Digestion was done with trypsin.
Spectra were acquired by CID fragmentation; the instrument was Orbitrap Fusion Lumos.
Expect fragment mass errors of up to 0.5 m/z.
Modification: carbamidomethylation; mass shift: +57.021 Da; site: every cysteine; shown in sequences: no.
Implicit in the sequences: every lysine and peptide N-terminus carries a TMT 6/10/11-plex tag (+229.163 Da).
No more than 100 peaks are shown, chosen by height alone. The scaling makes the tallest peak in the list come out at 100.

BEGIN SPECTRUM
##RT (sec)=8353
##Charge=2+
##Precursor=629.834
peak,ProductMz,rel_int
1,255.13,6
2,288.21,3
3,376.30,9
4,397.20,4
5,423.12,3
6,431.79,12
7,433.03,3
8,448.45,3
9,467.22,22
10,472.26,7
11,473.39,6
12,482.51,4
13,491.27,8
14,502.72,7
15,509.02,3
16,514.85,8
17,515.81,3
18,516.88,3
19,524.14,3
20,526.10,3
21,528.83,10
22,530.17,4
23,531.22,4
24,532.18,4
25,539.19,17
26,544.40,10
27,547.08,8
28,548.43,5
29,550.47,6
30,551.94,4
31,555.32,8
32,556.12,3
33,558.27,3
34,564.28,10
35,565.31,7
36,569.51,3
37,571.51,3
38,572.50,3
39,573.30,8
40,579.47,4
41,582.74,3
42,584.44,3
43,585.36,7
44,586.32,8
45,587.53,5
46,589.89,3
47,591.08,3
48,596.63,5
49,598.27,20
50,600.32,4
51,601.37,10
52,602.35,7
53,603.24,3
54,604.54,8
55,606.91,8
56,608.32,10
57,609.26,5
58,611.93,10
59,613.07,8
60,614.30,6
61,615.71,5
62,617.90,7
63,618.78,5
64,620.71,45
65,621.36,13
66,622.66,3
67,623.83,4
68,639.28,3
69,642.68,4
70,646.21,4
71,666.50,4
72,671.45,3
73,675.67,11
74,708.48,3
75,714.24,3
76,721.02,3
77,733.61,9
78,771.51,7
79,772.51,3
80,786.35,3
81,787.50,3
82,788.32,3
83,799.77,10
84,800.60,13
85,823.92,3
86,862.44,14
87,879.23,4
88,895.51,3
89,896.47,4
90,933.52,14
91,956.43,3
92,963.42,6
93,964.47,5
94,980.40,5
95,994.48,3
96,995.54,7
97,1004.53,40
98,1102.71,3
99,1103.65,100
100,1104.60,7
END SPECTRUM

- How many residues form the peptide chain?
  Residue count: 9.

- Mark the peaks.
  y2 at 255.13; y4 at 397.20; b2 at 472.26; b3 at 586.32; b5 at 862.44; b6 at 933.52; b7 at 1004.53; b8 at 1103.65; a3 at 558.27; p-H2O++ at 620.71; b8 isotope at 1104.60

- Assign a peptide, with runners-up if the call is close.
  #1 LENFEAAVH (confidence 99%)

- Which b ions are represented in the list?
  b2, b3, b5, b6, b7 and b8.

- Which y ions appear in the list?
  y2 and y4.

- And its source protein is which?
  Small glutamine-rich tetratricopeptide repeat-containing protein alpha (Sgta, O70593), residues 104 to 112.

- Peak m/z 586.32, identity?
  At m/z 586.32 the ion is b3, which denotes the first 3 residues (LEN), charge 1+.